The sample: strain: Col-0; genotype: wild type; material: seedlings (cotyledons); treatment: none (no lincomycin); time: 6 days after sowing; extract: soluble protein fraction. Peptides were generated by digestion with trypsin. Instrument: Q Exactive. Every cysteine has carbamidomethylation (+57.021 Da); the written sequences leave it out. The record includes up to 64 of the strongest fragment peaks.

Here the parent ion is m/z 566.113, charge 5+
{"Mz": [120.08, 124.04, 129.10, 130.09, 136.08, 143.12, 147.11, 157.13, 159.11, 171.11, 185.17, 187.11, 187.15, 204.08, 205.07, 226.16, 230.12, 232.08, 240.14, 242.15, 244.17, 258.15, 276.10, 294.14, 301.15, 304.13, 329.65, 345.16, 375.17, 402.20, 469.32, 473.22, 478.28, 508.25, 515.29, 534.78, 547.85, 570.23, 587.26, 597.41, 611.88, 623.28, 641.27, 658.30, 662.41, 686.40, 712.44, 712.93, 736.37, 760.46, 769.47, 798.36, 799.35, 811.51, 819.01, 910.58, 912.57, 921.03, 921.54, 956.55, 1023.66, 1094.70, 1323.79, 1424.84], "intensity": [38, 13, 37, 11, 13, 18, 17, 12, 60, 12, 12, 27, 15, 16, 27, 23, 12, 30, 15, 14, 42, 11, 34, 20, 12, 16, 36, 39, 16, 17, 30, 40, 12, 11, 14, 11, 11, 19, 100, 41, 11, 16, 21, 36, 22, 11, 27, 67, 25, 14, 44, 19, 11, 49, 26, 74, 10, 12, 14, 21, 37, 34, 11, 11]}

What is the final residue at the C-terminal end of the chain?
K = lysine.

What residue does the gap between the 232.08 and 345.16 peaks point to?
Measured gap 113.08 versus residue mass 113.08: a match to leucine or isoleucine (L/I).

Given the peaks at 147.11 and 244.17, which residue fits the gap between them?
The match is proline (P): gap 97.06, residue mass 97.05.

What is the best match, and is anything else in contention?
CALQNAASVAGM[Oxidation]VLTTQAIVVDKPKPK
Chance of being right: 0.99

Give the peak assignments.
b5 587.26, y8 910.58, y13 2+ 712.93, int SV-CO 159.11, y7 811.51, y14 2+ 769.47, y2 244.17, y5 597.41, b4 473.22, b3 345.16, y9 1023.66, y1-H2O 129.10, b6 658.30, int AGM[Oxidation] 276.10, y10 1094.70, b2 232.08, y4 469.32, int GM[Oxidation] 205.07, int SV 187.11, y6 712.44, y15 2+ 819.01, y2-H2O 226.16, y12 2+ 662.41, y18 2+ 956.55, b6-NH3 641.27, b8-H2O 798.36, b5-NH3 570.23, int VA-CO 143.12, y1 147.11, int TTQA 402.20, int VAGM[Oxidation] 375.17, int GM[Oxidation]V 304.13, a2 204.08, int ASV-H2O 240.14, int LQ 242.15, y14-H2O 2+ 760.46, int TQ 230.12, y17 2+ 921.03, int TQA 301.15, int VA 171.11, y11 2+ 611.88, b8-NH3 799.35, y13 1424.84, int ASV 258.15, y10 2+ 547.85, y1-NH3 130.09

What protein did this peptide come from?
Chaperonin 60 subunit alpha 1, chloroplastic (CPN60A1, P21238), residues 548 to 574; the same sequence is also encoded elsewhere (other genes: 2).

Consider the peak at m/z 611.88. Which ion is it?
m/z 611.88 is assigned as y11 2+, that is, the last 11 residues (QAIVVDKPKPK), charge 2+.